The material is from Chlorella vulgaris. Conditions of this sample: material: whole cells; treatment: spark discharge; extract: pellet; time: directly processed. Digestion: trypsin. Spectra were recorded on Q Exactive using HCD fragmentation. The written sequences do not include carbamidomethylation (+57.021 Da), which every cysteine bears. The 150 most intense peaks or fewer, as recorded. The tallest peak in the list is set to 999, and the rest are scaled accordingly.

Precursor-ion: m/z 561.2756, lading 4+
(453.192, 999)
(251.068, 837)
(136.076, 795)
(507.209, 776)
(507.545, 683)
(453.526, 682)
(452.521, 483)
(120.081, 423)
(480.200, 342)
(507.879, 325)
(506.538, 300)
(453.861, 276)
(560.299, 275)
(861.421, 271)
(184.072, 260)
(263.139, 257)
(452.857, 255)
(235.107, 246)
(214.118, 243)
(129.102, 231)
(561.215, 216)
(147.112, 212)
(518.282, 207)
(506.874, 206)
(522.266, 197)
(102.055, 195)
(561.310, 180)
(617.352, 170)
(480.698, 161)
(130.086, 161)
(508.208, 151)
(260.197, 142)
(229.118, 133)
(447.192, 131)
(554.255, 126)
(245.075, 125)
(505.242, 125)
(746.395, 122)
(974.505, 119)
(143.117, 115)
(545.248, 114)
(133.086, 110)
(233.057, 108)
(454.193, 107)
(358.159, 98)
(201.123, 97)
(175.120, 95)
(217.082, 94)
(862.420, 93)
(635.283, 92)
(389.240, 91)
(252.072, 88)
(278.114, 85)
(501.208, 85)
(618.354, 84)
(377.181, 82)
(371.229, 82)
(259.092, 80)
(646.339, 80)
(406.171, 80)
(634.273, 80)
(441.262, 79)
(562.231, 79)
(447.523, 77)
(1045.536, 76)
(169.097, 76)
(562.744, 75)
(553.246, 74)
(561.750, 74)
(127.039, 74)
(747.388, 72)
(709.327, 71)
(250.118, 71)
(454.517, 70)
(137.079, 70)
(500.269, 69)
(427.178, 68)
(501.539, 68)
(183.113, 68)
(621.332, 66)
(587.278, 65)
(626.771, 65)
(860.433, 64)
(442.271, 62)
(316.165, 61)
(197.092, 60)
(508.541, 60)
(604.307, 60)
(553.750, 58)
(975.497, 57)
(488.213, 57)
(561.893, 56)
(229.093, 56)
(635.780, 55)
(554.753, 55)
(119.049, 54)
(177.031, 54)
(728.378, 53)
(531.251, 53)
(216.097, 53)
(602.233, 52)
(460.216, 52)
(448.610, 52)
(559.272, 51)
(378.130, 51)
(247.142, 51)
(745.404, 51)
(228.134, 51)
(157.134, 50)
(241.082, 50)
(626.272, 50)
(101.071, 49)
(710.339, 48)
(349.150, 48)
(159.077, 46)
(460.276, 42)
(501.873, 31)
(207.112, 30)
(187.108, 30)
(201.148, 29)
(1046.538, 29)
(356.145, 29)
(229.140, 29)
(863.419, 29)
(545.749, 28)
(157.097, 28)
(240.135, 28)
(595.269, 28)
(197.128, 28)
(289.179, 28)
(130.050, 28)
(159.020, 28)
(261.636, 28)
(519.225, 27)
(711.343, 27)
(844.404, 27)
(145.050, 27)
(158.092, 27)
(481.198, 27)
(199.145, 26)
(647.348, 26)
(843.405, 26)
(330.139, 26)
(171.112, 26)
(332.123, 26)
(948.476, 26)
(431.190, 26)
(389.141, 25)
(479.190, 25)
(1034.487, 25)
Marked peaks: 147.112 [y1 +K], 260.197 [y2 +L], 389.240 [y3 +E], 518.282 [y4 +E], 617.352 [y5 +V], 746.395 [y6 +E], 861.421 [y7 +D], 974.505 [y8 +L], 1045.536 [y9 +A], 214.118 [b2 +VN], 377.181 [b3 +Y], 505.242 [b5 +AG], 604.307 [b6 +V], 1034.487 [b10], 129.102 [y1-H2O], 130.086 [y1-NH3], 371.229 [y3-H2O], 500.269 [y4-H2O], 728.378 [y6-H2O], 843.405 [y7-H2O], 710.339 [y12-NH3++], 860.433 [y15-H2O++], 197.092 [b2-NH3], 431.190 [b4-NH3], 488.213 [b5-NH3], 587.278 [b6-NH3], 228.134 [internal AGV], 330.139 [internal TNN], 349.150 [internal NYA], 358.159 [internal LDE], 406.171 [internal NYAG], 102.055 [Imm-E], 136.076 [Imm-Y], 137.079 [Imm-Y isotope], 618.354 [y5 isotope], 844.404 [y7-H2O isotope], 862.420 [y7 isotope], 863.419 [y7 2nd isotope], 1046.538 [y9 isotope]
Interpretation: VNYAGVTTNNYALDEVEELK
Match probability: 0.99
Modifications: none
Formula: C98H152N24O36
Calculated mass: 2241.0801 Da
Explained intensity: 25%
Backbone bonds with an ion: 14 of 19
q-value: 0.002
Stretches of unproven order: V1-N2, A4-G5, T7-N10